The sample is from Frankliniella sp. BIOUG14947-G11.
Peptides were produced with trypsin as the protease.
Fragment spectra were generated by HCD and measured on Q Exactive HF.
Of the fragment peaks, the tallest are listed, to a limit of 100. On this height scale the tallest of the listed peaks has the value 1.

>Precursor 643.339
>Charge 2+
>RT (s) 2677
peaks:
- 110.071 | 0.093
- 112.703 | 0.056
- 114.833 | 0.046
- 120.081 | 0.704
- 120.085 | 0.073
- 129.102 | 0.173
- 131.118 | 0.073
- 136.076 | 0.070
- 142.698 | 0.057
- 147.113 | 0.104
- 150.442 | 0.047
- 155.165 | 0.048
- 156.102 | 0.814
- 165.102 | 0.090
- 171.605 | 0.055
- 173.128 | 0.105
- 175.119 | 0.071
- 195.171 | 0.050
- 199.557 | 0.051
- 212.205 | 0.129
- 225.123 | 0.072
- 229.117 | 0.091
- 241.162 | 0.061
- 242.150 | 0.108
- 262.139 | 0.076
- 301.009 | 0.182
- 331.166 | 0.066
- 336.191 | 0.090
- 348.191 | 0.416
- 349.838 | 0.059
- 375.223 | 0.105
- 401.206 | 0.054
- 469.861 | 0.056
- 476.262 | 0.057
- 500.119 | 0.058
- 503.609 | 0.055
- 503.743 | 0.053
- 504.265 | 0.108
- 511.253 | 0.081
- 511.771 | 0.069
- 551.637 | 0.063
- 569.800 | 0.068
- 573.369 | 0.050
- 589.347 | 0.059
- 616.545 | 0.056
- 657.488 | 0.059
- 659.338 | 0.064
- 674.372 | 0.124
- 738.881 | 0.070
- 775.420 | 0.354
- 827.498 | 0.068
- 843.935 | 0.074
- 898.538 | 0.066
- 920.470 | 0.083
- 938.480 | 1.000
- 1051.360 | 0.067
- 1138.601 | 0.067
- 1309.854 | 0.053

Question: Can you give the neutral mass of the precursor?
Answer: (m/z − 1.00728) × 2 = 1284.663 Da.

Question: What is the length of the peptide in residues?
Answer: Length: 10 residues.

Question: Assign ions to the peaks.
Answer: 147.113: y1, 262.139: y2, 375.223: y3, 504.265: y4, 674.372: y6, 775.420: y7, 938.480: y8, 1138.601: y9, 569.800: y9++, 348.191: b2, 511.253: b3, 129.102: y1-H2O, 920.470: y8-H2O, 331.166: b2-NH3, 229.117: VE internal, 120.081: imm(F), 136.076: imm(Y)

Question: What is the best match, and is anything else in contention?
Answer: {"FK(lac)YTAVELDK": 0.90}

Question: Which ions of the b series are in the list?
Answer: b2 and b3.

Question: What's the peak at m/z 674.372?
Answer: What appears at m/z 674.372 is y6, namely the last 6 residues (AVELDK), charge 1+.

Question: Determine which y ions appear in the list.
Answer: y1, y2, y3, y4, y6, y7, y8 and y9.